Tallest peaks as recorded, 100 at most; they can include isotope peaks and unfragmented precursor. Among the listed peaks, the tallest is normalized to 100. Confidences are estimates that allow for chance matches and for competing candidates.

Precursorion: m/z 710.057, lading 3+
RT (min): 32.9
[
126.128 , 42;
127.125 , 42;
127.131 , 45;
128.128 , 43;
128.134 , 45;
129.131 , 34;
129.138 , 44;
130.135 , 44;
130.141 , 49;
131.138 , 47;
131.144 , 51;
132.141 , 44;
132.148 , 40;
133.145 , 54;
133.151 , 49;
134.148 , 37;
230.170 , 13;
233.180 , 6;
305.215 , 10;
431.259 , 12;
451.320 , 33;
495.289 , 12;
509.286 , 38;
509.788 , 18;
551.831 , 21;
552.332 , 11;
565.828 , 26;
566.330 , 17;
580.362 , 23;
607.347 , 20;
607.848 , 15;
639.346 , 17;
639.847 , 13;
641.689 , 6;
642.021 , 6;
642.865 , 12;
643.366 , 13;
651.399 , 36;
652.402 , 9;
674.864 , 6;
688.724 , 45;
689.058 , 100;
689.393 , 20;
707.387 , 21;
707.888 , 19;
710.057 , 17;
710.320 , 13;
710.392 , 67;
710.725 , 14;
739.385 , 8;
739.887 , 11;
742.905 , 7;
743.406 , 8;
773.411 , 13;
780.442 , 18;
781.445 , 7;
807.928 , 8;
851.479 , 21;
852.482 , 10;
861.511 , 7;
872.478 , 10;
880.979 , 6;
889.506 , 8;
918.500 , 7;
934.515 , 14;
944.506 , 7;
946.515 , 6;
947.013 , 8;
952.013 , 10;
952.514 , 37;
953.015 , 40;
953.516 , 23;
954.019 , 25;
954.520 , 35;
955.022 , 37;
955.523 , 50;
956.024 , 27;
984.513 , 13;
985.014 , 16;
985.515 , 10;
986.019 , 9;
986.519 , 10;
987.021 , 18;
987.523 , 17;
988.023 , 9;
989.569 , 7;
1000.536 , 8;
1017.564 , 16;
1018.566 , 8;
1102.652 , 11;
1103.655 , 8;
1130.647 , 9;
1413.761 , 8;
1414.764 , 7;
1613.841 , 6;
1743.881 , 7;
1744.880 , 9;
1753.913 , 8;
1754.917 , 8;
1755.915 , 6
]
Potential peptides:
1. [TMTpro]-EREAVQLM[Oxidation]AEAEK[TMTpro] | 0.99
Mods: a TMTpro tag on the N-terminus, oxidation on M8 and a TMTpro tag on K13
Monoisotopic mass: 2127.1491 Da
Backbone bonds with an ion: 8 of 12
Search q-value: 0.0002
Protein: Beta-soluble NSF attachment protein (Napb, P28663)
Location: 7-19
Precursor neutral mass: 2127.149 Da
Order not shown by the fragments: E1-V5
Assigned peaks:
126.13	tag reporter
127.13	tag reporter
127.13	tag reporter
128.13	tag reporter
128.13	tag reporter
129.13	tag reporter
129.14	tag reporter
130.14	tag reporter
130.14	tag reporter
131.14	tag reporter
131.14	tag reporter
132.14	tag reporter
132.15	tag reporter
133.15	tag reporter
133.15	tag reporter
134.15	tag reporter
305.22	intact tag
451.32	y1
509.29	b6++
509.79	b6++ 13C
565.83	b7++
566.33	b7++ 13C
580.36	y2
639.35	b8++
639.85	b8++ 13C
651.40	y3
652.40	y3 13C
674.86	b9++
688.72	precursor-CH4SO+++
689.06	precursor-CH4SO+++ 13C
689.39	precursor-CH4SO+++ 13C2
710.06	precursor+++
739.39	b10++
739.89	b10++ 13C
773.41	b4-NH3
780.44	y4
781.45	y4 13C
851.48	y5
852.48	y5 13C
861.51	a5
872.48	b5-NH3
889.51	b5
934.52	y6-CH4SO
989.57	a6
1000.54	b6-NH3
1017.56	b6
1018.57	b6 13C
1102.65	a7
1103.66	a7 13C
1130.65	b7
1413.76	b10-CH4SO
1414.76	b10-CH4SO 13C
1613.84	b12-CH4SO

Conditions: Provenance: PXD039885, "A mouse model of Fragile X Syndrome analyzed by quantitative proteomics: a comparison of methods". Sample from Mus musculus. Recorded for this sample: material: cerebellum; tmt mix: wild type and Fmr1 knockout. Cleavage enzyme: trypsin. The spectra come from Orbitrap Eclipse, and fragmentation was by HCD.